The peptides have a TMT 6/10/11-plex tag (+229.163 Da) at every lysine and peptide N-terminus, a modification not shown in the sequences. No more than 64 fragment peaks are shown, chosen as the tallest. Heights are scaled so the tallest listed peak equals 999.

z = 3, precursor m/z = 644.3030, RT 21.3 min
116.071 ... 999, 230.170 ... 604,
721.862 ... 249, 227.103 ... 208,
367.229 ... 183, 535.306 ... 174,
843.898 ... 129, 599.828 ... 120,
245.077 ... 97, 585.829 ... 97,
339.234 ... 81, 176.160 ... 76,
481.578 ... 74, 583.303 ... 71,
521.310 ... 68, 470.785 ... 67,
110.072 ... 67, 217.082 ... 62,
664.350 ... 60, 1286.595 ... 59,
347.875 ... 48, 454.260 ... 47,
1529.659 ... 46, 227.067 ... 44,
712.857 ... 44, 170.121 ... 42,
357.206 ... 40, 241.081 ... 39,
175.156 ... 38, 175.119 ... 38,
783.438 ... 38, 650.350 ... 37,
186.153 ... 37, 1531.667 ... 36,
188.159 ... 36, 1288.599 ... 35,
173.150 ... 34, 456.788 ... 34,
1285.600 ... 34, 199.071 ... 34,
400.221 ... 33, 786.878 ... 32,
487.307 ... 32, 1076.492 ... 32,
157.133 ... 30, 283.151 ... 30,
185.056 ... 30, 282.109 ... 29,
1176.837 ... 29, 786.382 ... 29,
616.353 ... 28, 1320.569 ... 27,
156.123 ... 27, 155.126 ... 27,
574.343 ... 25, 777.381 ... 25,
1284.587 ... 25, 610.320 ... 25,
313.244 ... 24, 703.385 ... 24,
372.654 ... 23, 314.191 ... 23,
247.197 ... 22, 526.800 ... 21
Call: HSEKEEEDEDEP - secure
Calculated mass: 1929.8845 Da | Share of listed intensity explained: 72%
Explained peaks:
116.071 ... 999 [y1], 230.170 ... 604 [intact tag],
721.862 ... 249 [b8++], 227.103 ... 208 [y2-H2O],
367.229 ... 183 [b1], 535.306 ... 174 [b5++],
843.898 ... 129 [b10++], 599.828 ... 120 [b6++],
245.077 ... 97 [int ED], 585.829 ... 97 [unknown],
339.234 ... 81 [a1], 176.160 ... 76 [unknown],
481.578 ... 74 [unknown], 583.303 ... 71 [b3],
521.310 ... 68 [unknown], 470.785 ... 67 [b4++],
110.072 ... 67 [imm(H)], 217.082 ... 62 [int SE],
664.350 ... 60 [b7++], 1286.595 ... 59 [unknown],
347.875 ... 48 [unknown], 454.260 ... 47 [b2],
1529.659 ... 46 [unknown], 227.067 ... 44 [int ED-H2O],
712.857 ... 44 [b8-H2O++], 170.121 ... 42 [unknown],
357.206 ... 40 [unknown], 241.081 ... 39 [unknown],
175.156 ... 38 [unknown], 175.119 ... 38 [unknown],
783.438 ... 38 [unknown], 650.350 ... 37 [unknown],
186.153 ... 37 [unknown], 1531.667 ... 36 [unknown],
188.159 ... 36 [unknown], 1288.599 ... 35 [unknown],
173.150 ... 34 [unknown], 456.788 ... 34 [unknown],
1285.600 ... 34 [unknown], 199.071 ... 34 [int SE-H2O],
400.221 ... 33 [unknown], 786.878 ... 32 [b9++ iso1],
487.307 ... 32 [int EK], 1076.492 ... 32 [unknown],
157.133 ... 30 [unknown], 283.151 ... 30 [b3-H2O++],
185.056 ... 30 [unknown], 282.109 ... 29 [unknown],
1176.837 ... 29 [unknown], 786.382 ... 29 [b9++],
616.353 ... 28 [int EKE], 1320.569 ... 27 [unknown],
156.123 ... 27 [unknown], 155.126 ... 27 [unknown],
574.343 ... 25 [int SEK], 777.381 ... 25 [b9-H2O++],
1284.587 ... 25 [unknown], 610.320 ... 25 [unknown],
313.244 ... 24 [unknown], 703.385 ... 24 [int SEKE],
372.654 ... 23 [unknown], 314.191 ... 23 [unknown],
247.197 ... 22 [unknown], 526.800 ... 21 [unknown]

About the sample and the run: The biological source of the sample is Lathyrus oleraceus subsp. oleraceus. Proteins were digested with trypsin. Spectra were recorded on Q Exactive using HCD fragmentation.